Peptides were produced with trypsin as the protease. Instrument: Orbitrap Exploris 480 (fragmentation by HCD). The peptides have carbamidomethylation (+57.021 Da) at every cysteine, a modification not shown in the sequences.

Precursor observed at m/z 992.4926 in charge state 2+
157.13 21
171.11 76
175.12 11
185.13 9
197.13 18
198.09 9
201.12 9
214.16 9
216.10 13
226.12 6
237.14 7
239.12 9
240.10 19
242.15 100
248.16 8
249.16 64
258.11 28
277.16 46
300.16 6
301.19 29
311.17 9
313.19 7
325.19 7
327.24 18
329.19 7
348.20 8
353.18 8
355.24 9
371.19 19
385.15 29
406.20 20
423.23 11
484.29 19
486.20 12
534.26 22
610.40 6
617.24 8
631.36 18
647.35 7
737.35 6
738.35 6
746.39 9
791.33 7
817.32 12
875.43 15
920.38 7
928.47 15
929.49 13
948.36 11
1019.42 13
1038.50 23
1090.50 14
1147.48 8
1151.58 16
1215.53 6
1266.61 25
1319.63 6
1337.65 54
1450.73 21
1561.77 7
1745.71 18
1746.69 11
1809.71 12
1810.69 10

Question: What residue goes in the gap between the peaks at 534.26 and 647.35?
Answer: Gap: 113.09 | Match: leucine or isoleucine (L/I) | Residue mass: 113.08

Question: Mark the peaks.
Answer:
ion	m/z
y2	248.16
a2	249.16
b2	277.16
int. IAD	300.16
int. QIA	313.19
int. LEQ-H2O	353.18
int. LEQ	371.19
b3	406.20
y4	484.29
b4	534.26
y5	631.36
b5	647.35
y6	746.39
y7	875.43
y8	1038.50
y9	1151.58
y10	1266.61
y11-H2O	1319.63
y11	1337.65
y12	1450.73
y13-NH3	1561.77

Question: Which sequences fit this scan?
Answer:
* YLEQIADLYEDFHVTK (prob. 99%)

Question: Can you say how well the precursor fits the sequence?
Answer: Theoretical m/z = 992.4886, thus error = +4.1 ppm.

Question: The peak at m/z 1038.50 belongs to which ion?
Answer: Ion: y8. m/z: 1038.50. Corresponds to the last 8 residues (YEDFHVTK), charge 1+.